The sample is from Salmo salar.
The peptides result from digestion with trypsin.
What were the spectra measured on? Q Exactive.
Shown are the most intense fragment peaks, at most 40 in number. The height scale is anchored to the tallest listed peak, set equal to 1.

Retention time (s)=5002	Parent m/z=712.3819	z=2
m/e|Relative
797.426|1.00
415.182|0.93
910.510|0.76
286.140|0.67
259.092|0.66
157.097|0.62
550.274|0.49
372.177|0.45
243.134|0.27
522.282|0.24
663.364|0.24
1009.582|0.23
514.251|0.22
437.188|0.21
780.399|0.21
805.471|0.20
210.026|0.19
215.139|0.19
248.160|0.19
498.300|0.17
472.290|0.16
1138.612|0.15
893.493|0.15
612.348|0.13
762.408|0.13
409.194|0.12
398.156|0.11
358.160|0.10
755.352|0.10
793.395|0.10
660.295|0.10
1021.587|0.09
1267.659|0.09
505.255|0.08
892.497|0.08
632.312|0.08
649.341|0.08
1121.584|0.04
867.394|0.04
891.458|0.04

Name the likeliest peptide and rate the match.
(+43.01)-LEEVIGQNHITK
Probability correct: 90%

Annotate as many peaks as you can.
157.097 b1+, 215.139 int(IT), 248.160 y2+, 259.092 int(EE), 286.140 b2+, 358.160 int(EEV), 415.182 b3+, 437.188 int(GQNH), 498.300 y4+, 514.251 b4+, 612.348 y5+, 780.399 y7-NH3+, 797.426 y7+, 892.497 y8-H2O+, 910.510 y8+, 1009.582 y9+, 1121.584 y10-NH3+, 1138.612 y10+, 1267.659 y11+

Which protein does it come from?
Thyroxine-binding globulin (LOC106580072, A0A1S3NL72), residues 305 to 316.

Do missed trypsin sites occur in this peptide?
None.